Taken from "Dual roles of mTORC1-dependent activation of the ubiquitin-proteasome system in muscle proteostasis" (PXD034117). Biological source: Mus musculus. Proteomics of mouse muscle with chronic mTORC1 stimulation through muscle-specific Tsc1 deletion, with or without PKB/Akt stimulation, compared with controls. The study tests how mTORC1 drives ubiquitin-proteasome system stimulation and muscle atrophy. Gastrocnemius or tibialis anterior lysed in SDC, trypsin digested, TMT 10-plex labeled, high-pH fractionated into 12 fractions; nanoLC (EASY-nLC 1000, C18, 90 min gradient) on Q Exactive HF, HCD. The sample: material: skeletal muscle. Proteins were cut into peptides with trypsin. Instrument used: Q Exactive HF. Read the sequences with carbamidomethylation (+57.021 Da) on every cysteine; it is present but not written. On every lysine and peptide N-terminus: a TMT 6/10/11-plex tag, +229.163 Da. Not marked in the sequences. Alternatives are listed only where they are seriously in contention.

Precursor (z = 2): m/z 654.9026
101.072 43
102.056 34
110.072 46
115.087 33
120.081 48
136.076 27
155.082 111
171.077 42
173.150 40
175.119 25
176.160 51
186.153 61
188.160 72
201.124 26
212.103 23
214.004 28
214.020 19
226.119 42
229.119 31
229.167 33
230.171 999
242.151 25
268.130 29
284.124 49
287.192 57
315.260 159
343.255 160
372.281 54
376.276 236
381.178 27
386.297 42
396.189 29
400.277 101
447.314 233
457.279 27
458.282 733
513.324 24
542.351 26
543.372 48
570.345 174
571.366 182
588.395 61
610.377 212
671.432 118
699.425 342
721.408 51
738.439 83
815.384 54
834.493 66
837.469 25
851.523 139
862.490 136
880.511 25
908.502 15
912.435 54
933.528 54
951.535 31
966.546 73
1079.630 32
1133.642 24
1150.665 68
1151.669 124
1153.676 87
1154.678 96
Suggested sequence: LDLQYAK [very high, 99%]
Elemental formula: C55[13C]8H103N11[15N]2O16
Calculated mass: 1307.7855 Da
Intensity explained: 67%
Bond coverage: 6 of 6
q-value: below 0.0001
Protein match: Plectin (Plec, Q9QXS1)
Peak identities: 101.072 imm(Q) | 136.076 imm(Y) | 201.124 int(DL-CO) | 229.119 int(DL) | 230.171 intact tag | 242.151 int(LQ) | 315.260 a1+ | 343.255 b1+ | 376.276 y1+ | 447.314 y2+ | 458.282 b2+ | 543.372 a3+ | 571.366 b3+ | 610.377 y3+ | 671.432 a4+ | 699.425 b4+ | 721.408 y4-NH3+ | 738.439 y4+ | 834.493 y5-NH3+ | 851.523 y5+ | 862.490 b5+ | 933.528 b6+ | 966.546 y6+